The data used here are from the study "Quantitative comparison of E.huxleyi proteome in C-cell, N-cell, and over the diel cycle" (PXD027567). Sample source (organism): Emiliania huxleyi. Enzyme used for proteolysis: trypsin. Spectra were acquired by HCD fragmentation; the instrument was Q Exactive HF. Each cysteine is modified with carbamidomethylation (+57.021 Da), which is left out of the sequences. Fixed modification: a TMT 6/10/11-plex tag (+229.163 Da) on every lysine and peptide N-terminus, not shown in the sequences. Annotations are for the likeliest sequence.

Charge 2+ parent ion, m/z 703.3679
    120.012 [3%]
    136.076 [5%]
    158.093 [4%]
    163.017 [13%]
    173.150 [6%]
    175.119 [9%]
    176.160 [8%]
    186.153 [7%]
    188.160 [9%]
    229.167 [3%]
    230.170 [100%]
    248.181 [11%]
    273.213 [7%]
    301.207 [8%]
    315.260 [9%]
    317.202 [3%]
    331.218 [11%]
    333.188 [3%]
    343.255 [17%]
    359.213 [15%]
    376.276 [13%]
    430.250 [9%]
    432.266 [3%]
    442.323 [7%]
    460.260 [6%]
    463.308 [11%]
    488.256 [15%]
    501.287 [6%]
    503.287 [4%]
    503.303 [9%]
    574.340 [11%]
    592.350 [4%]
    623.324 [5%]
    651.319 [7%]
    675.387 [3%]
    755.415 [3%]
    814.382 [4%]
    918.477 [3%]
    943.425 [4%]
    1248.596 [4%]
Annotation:
ion	m/z
y1 +K	376.276
y2 +S	463.308
y3 +E	592.350
y4 +Y	755.415
y5 +Y	918.477
b1 +E	359.213
b2 +E	488.256
b3 +Y	651.319
b4 +Y	814.382
b5 +E	943.425
y3-H2O	574.340
a1	331.218
a2	460.260
a3	623.324
imm(Y)	136.076
tag ion	230.170
Peptide call: EEYYESK
Posterior probability: 0.99
Competing matches: nothing close
PTMs: only the fixed ones | Formula: C58[13C]8H98N10[15N]2O21 | Theoretical neutral mass: 1404.7179 Da | Share of listed intensity explained: 57% | Stretches of unproven order: none